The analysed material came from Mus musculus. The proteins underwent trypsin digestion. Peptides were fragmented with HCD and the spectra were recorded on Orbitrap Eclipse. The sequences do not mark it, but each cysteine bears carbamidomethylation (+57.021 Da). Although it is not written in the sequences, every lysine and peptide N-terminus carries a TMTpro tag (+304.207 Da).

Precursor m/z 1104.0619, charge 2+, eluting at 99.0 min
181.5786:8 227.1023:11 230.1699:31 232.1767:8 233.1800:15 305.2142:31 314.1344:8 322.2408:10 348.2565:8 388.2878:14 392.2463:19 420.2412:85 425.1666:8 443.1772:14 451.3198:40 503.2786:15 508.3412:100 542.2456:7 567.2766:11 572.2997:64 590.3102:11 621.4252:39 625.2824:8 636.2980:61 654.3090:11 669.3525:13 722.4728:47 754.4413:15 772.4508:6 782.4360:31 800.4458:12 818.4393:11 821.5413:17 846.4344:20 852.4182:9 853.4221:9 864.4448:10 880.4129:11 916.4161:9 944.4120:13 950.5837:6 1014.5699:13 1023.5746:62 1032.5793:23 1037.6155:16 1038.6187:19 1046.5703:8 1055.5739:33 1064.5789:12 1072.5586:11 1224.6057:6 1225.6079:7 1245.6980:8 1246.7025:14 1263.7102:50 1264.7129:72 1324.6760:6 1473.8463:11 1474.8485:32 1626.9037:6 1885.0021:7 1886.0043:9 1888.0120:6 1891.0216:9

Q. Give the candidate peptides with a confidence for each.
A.
1) DM(ox)S(ph)PLPESEVTLGK, high

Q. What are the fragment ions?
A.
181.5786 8 unknown
227.1023 11 int PE
230.1699 31 unknown
232.1767 8 unknown
233.1800 15 unknown
305.2142 31 tag ion
314.1344 8 int PES
322.2408 10 unknown
348.2565 8 unknown
388.2878 14 unknown
392.2463 19 a1
420.2412 85 b1
425.1666 8 unknown
443.1772 14 int PESE
451.3198 40 y1
503.2786 15 b2-64
508.3412 100 y2
542.2456 7 int PESEV
567.2766 11 b2
572.2997 64 unknown
590.3102 11 unknown
621.4252 39 y3
625.2824 8 unknown
636.2980 61 b3-98
654.3090 11 unknown
669.3525 13 unknown
722.4728 47 y4
754.4413 15 unknown
772.4508 6 unknown
782.4360 31 unknown
800.4458 12 unknown
818.4393 11 unknown
821.5413 17 y5
846.4344 20 b5-98
852.4182 9 unknown
853.4221 9 unknown
864.4448 10 unknown
880.4129 11 b5-64
916.4161 9 a5
944.4120 13 b5
950.5837 6 y6
1014.5699 13 unknown
1023.5746 62 unknown
1032.5793 23 unknown
1037.6155 16 y7
1038.6187 19 y7 M+1
1046.5703 8 unknown
1055.5739 33 unknown
1064.5789 12 unknown
1072.5586 11 unknown
1224.6057 6 unknown
1225.6079 7 unknown
1245.6980 8 y9-18
1246.7025 14 unknown
1263.7102 50 y9
1264.7129 72 y9 M+1
1324.6760 6 unknown
1473.8463 11 y11
1474.8485 32 unknown
1626.9037 6 unknown
1885.0021 7 unknown
1886.0043 9 unknown
1888.0120 6 unknown
1891.0216 9 unknown

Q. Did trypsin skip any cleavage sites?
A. No missed cleavages.

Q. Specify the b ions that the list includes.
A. b1, b2 and b5.